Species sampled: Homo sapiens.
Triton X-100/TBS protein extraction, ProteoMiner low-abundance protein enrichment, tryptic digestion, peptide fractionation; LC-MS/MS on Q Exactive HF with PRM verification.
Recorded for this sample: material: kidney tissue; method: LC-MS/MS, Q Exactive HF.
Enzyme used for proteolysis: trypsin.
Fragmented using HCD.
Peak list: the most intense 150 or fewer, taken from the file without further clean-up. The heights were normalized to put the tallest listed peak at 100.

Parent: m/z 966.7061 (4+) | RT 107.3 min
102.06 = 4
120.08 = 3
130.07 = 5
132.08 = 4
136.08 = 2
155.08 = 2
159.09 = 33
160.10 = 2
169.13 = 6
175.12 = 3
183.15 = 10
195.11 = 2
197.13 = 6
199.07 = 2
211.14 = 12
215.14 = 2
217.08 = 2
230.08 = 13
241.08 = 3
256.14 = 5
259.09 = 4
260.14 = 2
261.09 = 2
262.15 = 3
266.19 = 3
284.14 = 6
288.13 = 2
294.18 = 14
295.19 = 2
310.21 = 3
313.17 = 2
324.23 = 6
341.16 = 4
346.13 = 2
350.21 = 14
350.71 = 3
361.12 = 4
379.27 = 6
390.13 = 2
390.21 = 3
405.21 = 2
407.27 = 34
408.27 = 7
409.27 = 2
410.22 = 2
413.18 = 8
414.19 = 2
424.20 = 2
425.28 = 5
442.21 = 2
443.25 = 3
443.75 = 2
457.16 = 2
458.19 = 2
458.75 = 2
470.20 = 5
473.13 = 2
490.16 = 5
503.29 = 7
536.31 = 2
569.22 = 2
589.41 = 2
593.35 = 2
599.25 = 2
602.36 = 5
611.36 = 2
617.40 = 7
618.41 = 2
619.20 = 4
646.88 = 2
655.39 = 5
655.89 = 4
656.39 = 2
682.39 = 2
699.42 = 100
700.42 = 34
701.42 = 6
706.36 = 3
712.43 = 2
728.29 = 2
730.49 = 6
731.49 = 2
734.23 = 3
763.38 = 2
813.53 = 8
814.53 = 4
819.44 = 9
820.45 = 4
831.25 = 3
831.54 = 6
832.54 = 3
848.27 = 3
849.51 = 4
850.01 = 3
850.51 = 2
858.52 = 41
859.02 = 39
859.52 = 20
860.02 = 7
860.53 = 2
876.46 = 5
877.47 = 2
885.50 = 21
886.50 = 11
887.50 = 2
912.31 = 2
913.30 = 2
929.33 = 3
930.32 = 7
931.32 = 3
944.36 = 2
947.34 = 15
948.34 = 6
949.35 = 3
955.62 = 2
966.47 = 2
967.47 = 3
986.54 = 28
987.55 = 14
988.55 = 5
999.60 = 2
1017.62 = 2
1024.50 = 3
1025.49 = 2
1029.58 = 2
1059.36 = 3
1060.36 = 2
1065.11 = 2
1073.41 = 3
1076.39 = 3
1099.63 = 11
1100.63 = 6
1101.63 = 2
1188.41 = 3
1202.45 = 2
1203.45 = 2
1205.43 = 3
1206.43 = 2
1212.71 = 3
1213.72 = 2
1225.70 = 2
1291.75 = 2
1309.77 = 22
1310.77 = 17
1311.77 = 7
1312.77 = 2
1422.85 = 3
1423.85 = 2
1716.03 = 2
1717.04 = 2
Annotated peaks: {"699.42": "y6", "858.52": "y15(2+)", "859.02": "y15(2+) iso1", "700.42": "y6 iso1", "407.27": "internal PPVL", "159.09": "imm. W", "986.54": "y8", "1309.77": "y11", "885.50": "y7", "859.52": "y15(2+) iso2", "1310.77": "y11 iso1", "947.34": "b8", "987.55": "y8 iso1", "350.21": "y6(2+)", "294.18": "internal PPV", "230.08": "b2", "211.14": "internal LP", "1099.63": "y9", "886.50": "y7 iso1", "183.15": "internal LP-28", "413.18": "internal PWE", "617.40": "internal PPVLPI", "408.27": "internal PPVL iso1", "503.29": "y4", "860.02": "y15(2+) iso3", "1311.77": "y11 iso2", "930.32": "b8-17", "701.42": "y6 iso2", "324.23": "internal LPI", "197.13": "internal PV", "948.34": "b8 iso1", "169.13": "internal PV-28", "284.14": "internal PW", "1100.63": "y9 iso1", "256.14": "internal PW-28", "470.20": "internal EGPW", "425.28": "internal PILT", "655.39": "y11(2+)", "602.36": "y5", "490.16": "b4", "988.55": "y8 iso2", "849.51": "y15-18(2+)", "361.12": "b3", "619.20": "b5", "259.09": "internal EE", "102.06": "imm. E", "341.16": "internal GPW", "655.89": "y11(2+) iso1", "850.01": "y15-18(2+) iso1", "310.21": "internal PVL", "1076.39": "b9", "831.25": "b7-17", "350.71": "y6(2+) iso1", "443.25": "y7(2+)", "390.21": "y3", "734.23": "b6", "931.32": "b8-17 iso1", "929.33": "b8-18", "241.08": "internal EE-18", "1422.85": "y12", "175.12": "y1", "1205.43": "b10", "848.27": "b7", "1059.36": "b9-17", "949.35": "b8 iso2", "1188.41": "b10-17", "1212.71": "y10", "262.15": "y2", "706.36": "internal PWEPPV", "1716.03": "y15", "682.39": "y6-17", "1213.72": "y10 iso1", "618.41": "internal PPVLPI iso1", "887.50": "y7 iso2", "160.10": "imm. W iso1", "346.13": "internal EES", "414.19": "internal PWE iso1", "443.75": "y7(2+) iso1", "1717.04": "y15 iso1", "1101.63": "y9 iso2", "295.19": "internal PPV iso1", "199.07": "internal ES-18", "195.11": "internal PP", "155.08": "internal GP", "1206.43": "b10 iso1", "260.14": "internal TW-28", "1423.85": "y12 iso1", "850.51": "y15-18(2+) iso2", "261.09": "internal ME", "656.39": "y11(2+) iso2", "1060.36": "b9-17 iso1", "1312.77": "y11 iso3", "288.13": "internal TW", "1291.75": "y11-18", "217.08": "internal ES", "611.36": "internal PILTW", "409.27": "internal PPVL iso2", "473.13": "b4-17", "215.14": "internal LT", "390.13": "internal MEE", "458.19": "internal EDNV"}
Possible peptides: {"DNMEEDNVEESEEEGPWEPPVLPILTWPVLQSR": 0.99}
Elemental formula: C170H255N41O60S
Calculated mass: 3862.7884 Da
Precursor mass error: +1.8 ppm
Cleavages seen: 22 of 32
Order taken from the database: D1-N2, S11-E18, P19-V21